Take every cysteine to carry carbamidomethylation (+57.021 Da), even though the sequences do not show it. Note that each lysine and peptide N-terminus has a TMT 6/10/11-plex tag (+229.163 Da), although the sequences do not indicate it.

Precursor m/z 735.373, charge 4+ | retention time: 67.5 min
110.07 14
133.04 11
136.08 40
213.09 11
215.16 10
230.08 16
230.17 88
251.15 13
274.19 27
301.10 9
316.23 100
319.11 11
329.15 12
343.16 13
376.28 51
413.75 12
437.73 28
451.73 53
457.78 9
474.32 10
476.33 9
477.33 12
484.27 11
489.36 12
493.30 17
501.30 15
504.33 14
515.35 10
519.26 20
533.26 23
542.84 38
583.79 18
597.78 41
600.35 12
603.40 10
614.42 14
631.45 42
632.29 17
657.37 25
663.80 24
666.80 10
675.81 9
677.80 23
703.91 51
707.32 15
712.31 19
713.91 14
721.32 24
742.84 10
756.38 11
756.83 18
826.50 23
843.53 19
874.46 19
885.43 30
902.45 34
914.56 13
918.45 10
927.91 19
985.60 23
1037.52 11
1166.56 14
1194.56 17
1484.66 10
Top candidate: RDQSGEYECSALNDVAAPDVRK
Certainty: very high
Modifications: only the fixed ones
Formula: C117[13C]8H202N34[15N]2O43S
Cleavages seen: 15 of 21
Protein match: Opioid binding protein/cell adhesion molecule-like (Opcml, G5E8G3)
Protein positions: 194-215
Organism: Mus musculus
Precursor neutral mass: 2937.463 Da
Order not fixed by the main ion series: R1-D2, Q3-E6, P18-D19, V20-R21
Peaks accounted for:
110.07 14 n/a
133.04 11 C(cam) immonium
136.08 40 Y immonium
213.09 11 int. PD
215.16 10 n/a
230.08 16 int. ND
230.17 88 cleaved tag
251.15 13 b2++
274.19 27 n/a
301.10 9 int. CSA-H2O
316.23 100 y3++
319.11 11 int. CSA
329.15 12 int. NDV
343.16 13 int. LND
376.28 51 y1
413.75 12 y5-NH3++
437.73 28 n/a
451.73 53 b6++
457.78 9 y6++
474.32 10 n/a
476.33 9 n/a
477.33 12 n/a
484.27 11 b2-NH3
489.36 12 n/a
493.30 17 y7++
501.30 15 b2
504.33 14 n/a
515.35 10 y2-NH3
519.26 20 n/a
533.26 23 b7++
542.84 38 y8++
583.79 18 n/a
597.78 41 b8++
600.35 12 y9++
603.40 10 n/a
614.42 14 y3-NH3
631.45 42 y3
632.29 17 n/a
657.37 25 y10++
663.80 24 n/a
666.80 10 n/a
675.81 9 n/a
677.80 23 b9++
703.91 51 n/a
707.32 15 n/a
712.31 19 b10-H2O++
713.91 14 y11++
721.32 24 b10++
742.84 10 n/a
756.38 11 b5-NH3
756.83 18 b11++
826.50 23 y5-NH3
843.53 19 y5
874.46 19 a6
885.43 30 b6-NH3
902.45 34 b6
914.56 13 y6
918.45 10 n/a
927.91 19 b14++
985.60 23 y7
1037.52 11 n/a
1166.56 14 a8
1194.56 17 b8
1484.66 10 n/a

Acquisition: This one is from Mus musculus. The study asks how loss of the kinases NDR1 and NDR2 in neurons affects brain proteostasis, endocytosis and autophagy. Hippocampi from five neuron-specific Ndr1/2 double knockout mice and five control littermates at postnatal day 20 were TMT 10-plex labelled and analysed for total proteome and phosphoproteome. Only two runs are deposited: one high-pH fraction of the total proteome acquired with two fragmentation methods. Recorded for this sample: strain: C57BL/6J background; material: hippocampus; time: postnatal day 20; extract: total proteome (phospho-enrichment flow-through), high-pH reversed-phase fraction; tmt mix: 5 control and 5 Ndr1/2 double knockout hippocampi; fraction: high-pH fraction 4. The protease used was trypsin. MS2 spectra: HCD, acquired on Orbitrap Eclipse.